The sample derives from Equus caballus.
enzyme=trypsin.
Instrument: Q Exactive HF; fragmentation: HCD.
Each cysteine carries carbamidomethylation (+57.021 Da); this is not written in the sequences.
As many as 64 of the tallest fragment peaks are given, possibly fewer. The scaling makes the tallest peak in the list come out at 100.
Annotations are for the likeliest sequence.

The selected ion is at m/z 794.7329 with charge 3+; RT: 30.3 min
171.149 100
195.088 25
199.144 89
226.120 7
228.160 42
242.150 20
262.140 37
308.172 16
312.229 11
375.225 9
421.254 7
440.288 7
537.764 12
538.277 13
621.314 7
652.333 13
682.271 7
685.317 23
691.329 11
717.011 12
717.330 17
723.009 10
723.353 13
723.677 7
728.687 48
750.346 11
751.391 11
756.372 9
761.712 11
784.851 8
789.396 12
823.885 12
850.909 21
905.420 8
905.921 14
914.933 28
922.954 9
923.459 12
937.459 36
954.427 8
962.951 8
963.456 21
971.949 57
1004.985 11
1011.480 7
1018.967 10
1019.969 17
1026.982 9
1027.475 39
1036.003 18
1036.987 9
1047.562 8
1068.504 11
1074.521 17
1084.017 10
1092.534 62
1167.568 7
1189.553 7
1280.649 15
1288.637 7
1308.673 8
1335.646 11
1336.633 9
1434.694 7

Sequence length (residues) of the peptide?
The peptide has 21 residues.

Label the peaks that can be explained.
{"262.14": "y2+", "375.23": "y3+", "538.28": "y4+", "652.33": "y5+", "751.39": "y6+", "937.46": "y8+", "1074.52": "y9+", "537.76": "y9++", "1335.65": "y11+", "1434.69": "y12+", "850.91": "y14++", "914.93": "y16++", "971.95": "y17++", "1036.00": "y18++", "1092.53": "y19++", "728.69": "y19+++", "761.71": "y20+++", "199.14": "b2+", "312.23": "b3+", "440.29": "b4+", "1047.56": "b10+", "1308.67": "b12+", "922.95": "b17++", "905.92": "y16-H2O++", "962.95": "y17-H2O++", "963.46": "y17-NH3++", "1026.98": "y18-H2O++", "1027.48": "y18-NH3++", "1084.02": "y19-NH3++", "171.15": "a2+", "195.09": "internal HG", "242.15": "internal LQ", "923.46": "b17++ M+1"}

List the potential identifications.
VVLQNGAHEVFNHGEVNYIDK
Posterior probability: 99%